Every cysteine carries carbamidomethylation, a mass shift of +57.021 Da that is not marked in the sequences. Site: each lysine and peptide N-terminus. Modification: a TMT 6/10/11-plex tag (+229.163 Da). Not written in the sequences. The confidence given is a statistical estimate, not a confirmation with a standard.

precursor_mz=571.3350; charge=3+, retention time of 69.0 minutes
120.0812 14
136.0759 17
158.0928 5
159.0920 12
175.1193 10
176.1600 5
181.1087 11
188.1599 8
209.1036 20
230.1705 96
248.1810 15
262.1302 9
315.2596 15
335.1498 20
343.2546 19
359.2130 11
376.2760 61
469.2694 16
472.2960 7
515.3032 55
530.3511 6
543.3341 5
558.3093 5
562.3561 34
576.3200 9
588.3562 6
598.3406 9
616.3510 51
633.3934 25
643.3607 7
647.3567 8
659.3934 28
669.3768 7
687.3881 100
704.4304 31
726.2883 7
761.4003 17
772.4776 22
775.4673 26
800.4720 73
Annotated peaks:
376.2760  y1 +K
562.3561  y2 +W
633.3934  y3 +A
704.4304  y4 +A
775.4673  y5 +A
343.2546  b1 +L
515.3032  b3 +GD
616.3510  b4 +T
687.3881  b5 +A
800.4720  b6 +L
469.2694  b7^2 +H
598.3406  b4-H2O
669.3768  b5-H2O
315.2596  a1
588.3562  a4
659.3934  a5
772.4776  a6
181.1087  int HA-CO
209.1036  int HA
159.0920  immonium W
230.1705  tag ion
Assignment: LGDTALHAAAWK
Probability: 0.99
Modifications: only the fixed ones
Formula: C73[13C]8H128N18[15N]2O20
Calculated mass: 1710.9823 Da
Backbone bonds with an ion: 10 of 11
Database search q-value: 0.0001
From protein: Osteoclast-stimulating factor 1 (Ostf1, Q62422)
Organism: Mus musculus
Observed mass: 1710.983 Da
Order not shown by the fragments: G2-D3

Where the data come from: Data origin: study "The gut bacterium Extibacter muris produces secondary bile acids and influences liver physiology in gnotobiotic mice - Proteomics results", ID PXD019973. The sample under study is from Mus musculus. Recorded for this sample: material: liver. Enzyme used for proteolysis: trypsin. MS/MS acquired on Q Exactive HF.